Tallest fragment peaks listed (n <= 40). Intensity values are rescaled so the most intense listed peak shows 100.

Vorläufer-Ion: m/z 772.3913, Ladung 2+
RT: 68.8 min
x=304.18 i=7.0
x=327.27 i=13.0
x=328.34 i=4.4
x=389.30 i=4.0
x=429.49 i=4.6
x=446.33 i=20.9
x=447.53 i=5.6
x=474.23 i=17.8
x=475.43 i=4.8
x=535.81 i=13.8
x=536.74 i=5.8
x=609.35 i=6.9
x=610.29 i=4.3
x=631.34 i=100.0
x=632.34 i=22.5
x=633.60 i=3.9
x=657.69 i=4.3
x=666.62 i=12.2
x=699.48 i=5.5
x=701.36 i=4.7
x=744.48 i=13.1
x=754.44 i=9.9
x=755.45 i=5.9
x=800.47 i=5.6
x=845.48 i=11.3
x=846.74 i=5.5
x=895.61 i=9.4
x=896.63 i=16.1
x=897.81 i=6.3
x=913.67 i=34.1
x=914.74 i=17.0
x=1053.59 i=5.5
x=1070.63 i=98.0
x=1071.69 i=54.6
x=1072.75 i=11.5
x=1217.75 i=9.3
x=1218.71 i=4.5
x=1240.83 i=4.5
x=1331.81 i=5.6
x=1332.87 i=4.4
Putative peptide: LVNFPQTLPDDER
Match probability: 99%
Modified residues: none
Chemical formula: C68H106N18O23
Monoisotopic mass: 1542.7678 Da
Error: +0.1 ppm
Explained intensity: 87%
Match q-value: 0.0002
Protein match: Uncharacterized protein (MXAN_2602, Q1D952)
Position in protein: 13-25
Organism: Myxococcus xanthus
Order taken from the database: L1-V2, P5-Q6, P9-D11, E12-R13
Peak assignments: {"304.18": "y2", "327.27": "b3", "446.33": "a4", "474.23": "b4", "535.81": "y9^2", "609.35": "y10^2", "631.34": "y5", "632.34": "y5 M+1", "666.62": "y11^2", "699.48": "b6", "744.48": "y6", "800.47": "b7", "845.48": "y7", "895.61": "b8-H2O", "896.63": "b8-NH3", "897.81": "b8-NH3 M+1", "913.67": "b8", "914.74": "b8 M+1", "1053.59": "y9-NH3", "1070.63": "y9", "1071.69": "y9 M+1", "1217.75": "y10", "1218.71": "y10 M+1", "1240.83": "b11", "1331.81": "y11", "1332.87": "y11 M+1"}

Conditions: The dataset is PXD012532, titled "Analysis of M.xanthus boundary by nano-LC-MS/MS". Organism of origin: Myxococcus xanthus DK 1622. Enzyme used for proteolysis: trypsin. Spectra were acquired by CID fragmentation; the instrument was LTQ Orbitrap Velos. The fragment scans are low resolution (about ±0.5 m/z).